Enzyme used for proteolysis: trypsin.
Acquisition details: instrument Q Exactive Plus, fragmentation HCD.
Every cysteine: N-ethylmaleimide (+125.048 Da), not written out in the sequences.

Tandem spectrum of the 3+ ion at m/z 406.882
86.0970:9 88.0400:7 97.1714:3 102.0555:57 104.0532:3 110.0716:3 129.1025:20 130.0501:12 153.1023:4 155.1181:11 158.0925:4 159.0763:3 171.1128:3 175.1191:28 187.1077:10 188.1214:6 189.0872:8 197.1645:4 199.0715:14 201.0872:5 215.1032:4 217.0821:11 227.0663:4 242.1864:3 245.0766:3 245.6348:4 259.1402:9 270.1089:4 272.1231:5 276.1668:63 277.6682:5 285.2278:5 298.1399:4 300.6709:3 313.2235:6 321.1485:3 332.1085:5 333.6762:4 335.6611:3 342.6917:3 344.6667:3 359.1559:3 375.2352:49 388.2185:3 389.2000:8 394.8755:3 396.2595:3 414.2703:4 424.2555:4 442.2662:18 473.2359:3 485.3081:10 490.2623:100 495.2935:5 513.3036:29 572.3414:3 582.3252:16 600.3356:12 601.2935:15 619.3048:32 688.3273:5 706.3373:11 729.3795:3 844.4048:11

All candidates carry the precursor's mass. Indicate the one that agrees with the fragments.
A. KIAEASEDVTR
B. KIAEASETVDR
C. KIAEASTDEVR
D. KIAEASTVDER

Final answer: A, KIAEASEDVTR.

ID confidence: 99%
Assignments: 86.0970 [imm. L/I] | 88.0400 [imm. D] | 102.0555 [imm. E] | 158.0925 [y1-NH3] | 159.0763 [AS internal] | 175.1191 [y1] | 187.1077 [DV-CO internal] | 188.1214 [y3 2+] | 189.0872 [SE-CO internal] | 199.0715 [SE-H2O internal] | 201.0872 [AE internal] | 215.1032 [DV internal] | 217.0821 [SE internal] | 227.0663 [ED-H2O internal] | 242.1864 [b2] | 245.0766 [ED internal] | 245.6348 [y4 2+] | 259.1402 [y2-NH3] | 272.1231 [AEA internal] | 276.1668 [y2] | 285.2278 [a3] | 300.6709 [b6 2+] | 313.2235 [b3] | 332.1085 [SED internal] | 344.6667 [y6-H2O 2+] | 359.1559 [AEAS internal] | 375.2352 [y3] | 414.2703 [a4] | 424.2555 [b4-H2O] | 442.2662 [b4] | 473.2359 [y4-NH3] | 485.3081 [a5] | 490.2623 [y4] | 495.2935 [b5-H2O] | 513.3036 [b5] | 572.3414 [a6] | 582.3252 [b6-H2O] | 600.3356 [b6] | 601.2935 [y5-H2O] | 619.3048 [y5] | 688.3273 [y6-H2O] | 706.3373 [y6] | 729.3795 [b7] | 844.4048 [b8]